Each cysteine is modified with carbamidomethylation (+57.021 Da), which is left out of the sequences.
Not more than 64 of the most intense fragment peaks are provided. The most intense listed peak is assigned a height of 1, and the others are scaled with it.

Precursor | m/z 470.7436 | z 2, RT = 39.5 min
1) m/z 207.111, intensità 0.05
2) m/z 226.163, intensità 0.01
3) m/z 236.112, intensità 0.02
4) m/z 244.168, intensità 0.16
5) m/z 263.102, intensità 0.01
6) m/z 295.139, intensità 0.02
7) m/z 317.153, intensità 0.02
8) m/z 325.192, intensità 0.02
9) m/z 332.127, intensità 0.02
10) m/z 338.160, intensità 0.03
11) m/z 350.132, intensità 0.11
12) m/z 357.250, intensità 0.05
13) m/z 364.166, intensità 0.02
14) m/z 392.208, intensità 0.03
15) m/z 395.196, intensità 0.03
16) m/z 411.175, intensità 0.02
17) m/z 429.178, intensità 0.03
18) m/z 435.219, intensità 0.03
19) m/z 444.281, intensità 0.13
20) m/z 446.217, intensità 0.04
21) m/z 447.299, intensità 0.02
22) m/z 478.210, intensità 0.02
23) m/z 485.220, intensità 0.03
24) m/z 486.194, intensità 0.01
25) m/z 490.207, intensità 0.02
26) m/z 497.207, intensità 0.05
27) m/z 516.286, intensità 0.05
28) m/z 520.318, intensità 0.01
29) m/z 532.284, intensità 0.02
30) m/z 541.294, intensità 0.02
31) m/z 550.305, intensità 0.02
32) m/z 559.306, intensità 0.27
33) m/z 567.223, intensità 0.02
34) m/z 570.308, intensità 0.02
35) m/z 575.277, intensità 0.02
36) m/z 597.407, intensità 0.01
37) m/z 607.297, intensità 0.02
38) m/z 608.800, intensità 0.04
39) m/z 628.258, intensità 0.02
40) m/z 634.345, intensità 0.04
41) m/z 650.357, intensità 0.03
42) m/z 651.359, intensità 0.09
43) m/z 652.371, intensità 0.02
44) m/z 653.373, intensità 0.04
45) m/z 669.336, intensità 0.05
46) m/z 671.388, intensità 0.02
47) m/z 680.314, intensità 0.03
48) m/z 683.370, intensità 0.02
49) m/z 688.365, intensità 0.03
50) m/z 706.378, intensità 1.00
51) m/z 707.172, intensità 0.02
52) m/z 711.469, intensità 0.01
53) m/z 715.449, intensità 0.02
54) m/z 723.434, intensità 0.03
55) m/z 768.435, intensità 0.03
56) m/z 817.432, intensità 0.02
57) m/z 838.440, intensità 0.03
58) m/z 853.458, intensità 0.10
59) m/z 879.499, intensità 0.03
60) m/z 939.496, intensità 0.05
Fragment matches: 244.168 y2 +PK; 357.250 y3 +L; 444.281 y4 +S; 559.306 y5 +D; 706.378 y6 +F; 853.458 y7 +F; 497.207 b4; 541.294 y5-H2O; 688.365 y6-H2O; 364.166 b3-H2O; 207.111 a2; 263.102 internal-FD
Possible identities: {"SFFDSLPK": 0.99}
Modifications: none; Chemical formula: C45H65N9O13; Monoisotopic mass: 939.4702 Da; Precursor error: +2.6 ppm; Intensity explained: 58%; Bonds covered: 6 of 7; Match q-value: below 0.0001; Order taken from the database: P7-K8

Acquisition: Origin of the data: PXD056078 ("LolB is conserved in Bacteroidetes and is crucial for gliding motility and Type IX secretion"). The biological source of the sample is Flavobacterium johnsoniae. Proteolytic enzyme: trypsin. Instrument for these spectra: timsTOF Pro.